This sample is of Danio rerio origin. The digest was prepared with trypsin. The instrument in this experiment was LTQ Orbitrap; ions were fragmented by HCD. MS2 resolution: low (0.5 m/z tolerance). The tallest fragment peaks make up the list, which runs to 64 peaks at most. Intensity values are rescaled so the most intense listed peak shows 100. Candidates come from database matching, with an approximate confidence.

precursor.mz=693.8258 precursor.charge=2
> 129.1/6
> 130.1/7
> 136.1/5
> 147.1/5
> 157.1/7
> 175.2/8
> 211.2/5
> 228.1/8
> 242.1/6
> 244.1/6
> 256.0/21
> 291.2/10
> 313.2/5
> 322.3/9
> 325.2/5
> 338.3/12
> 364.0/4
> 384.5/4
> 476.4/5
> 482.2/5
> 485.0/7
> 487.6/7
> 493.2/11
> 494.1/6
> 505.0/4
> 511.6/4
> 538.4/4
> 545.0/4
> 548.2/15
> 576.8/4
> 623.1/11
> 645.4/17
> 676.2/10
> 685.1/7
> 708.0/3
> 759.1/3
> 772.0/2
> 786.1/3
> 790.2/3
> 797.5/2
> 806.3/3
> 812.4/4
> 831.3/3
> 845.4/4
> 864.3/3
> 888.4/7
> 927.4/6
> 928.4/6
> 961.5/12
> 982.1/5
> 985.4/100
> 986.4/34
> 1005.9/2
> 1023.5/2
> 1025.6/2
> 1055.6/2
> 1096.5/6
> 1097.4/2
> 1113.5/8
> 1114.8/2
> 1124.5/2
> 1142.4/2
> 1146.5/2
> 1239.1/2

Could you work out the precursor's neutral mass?
1385.637 Da, obtained as 2 × (m/z − 1.00728).

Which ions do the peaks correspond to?
645.4 y5, 831.3 y6, 985.4 y8, 493.2 y8^2+, 1113.5 y9, 1096.5 y9-NH3, 538.4 b6-H2O, 147.1 a2, 175.2 y1 or b2, 685.1 precursor-H2O^2+, 136.1 immonium Y, 986.4 y8 M+1, 1097.4 y9-NH3 M+1

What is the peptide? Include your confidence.
SSVQPGWYYSGR
Confidence: 0.99

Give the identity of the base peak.
You are looking at y8 at m/z 985.4, which corresponds to the last 8 residues (PGWYYSGR), charge 1+.

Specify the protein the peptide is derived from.
Hedgehog acyltransferase-like, b (hhatlb, F1QYT4), residues 45 to 56.

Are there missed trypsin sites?
Missed sites: 0.

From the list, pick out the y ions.
y5, y6, y8 and y9.